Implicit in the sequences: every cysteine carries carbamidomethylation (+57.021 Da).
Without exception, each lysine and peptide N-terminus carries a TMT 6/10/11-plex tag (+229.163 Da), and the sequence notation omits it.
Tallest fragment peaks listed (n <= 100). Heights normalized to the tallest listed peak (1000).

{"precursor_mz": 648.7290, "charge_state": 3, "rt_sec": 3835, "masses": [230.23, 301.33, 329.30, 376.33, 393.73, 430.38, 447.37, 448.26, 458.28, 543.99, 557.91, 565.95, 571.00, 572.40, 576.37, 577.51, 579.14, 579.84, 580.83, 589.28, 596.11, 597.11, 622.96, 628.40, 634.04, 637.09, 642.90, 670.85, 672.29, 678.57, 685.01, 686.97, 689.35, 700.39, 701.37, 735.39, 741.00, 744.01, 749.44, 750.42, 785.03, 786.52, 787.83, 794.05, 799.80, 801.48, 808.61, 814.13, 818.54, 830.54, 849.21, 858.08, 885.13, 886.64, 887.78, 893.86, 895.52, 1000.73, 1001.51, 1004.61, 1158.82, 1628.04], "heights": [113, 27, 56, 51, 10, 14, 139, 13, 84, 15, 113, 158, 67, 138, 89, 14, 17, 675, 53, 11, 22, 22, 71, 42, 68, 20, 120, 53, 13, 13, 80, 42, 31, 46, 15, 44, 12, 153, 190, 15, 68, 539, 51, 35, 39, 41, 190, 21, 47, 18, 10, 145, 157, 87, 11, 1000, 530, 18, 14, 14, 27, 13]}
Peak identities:
- 376.33: y1
- 447.37: y2
- 576.37: y3
- 689.35: y4
- 786.52: y5
- 622.96: y7(2+)
- 686.97: y8(2+)
- 744.01: y9(2+)
- 808.61: y10(2+)
- 329.30: b1
- 458.28: b2
- 700.39: b4
- 801.48: b5
- 1158.82: b6
- 579.84: b6(2+)
- 628.40: b7(2+)
- 685.01: b8(2+)
- 749.44: b9(2+)
- 785.03: b10(2+)
- 571.00: b6-18(2+)
- 301.33: a1
- 572.40: b3 or y6(2+)
- 642.90: precursor-18(3+)
- 448.26: y2 M+1
- 577.51: y3 M+1
- 701.37: b4 M+1
Sequence: VENQTKPIEAK, probability 0.99
Modified residues: only the fixed ones
Formula: C78[13C]12H153N18[15N]3O25
Precursor mass error: -0.4 ppm
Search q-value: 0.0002
Protein match: 3-ketodihydrosphingosine reductase (PAPYR_7502, A0ABQ8UCV7)
Location: 356-366

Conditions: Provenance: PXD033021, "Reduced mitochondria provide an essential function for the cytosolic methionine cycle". Sample origin: Paratrimastix pyriformis. Conditions of this sample: material: cells; tmt channels: differential centrifugation subcellular fractions (LOPIT). Protein cleavage by trypsin. Fragmentation by CID; spectra measured on Orbitrap Fusion. Expect fragment mass errors of up to 0.5 m/z.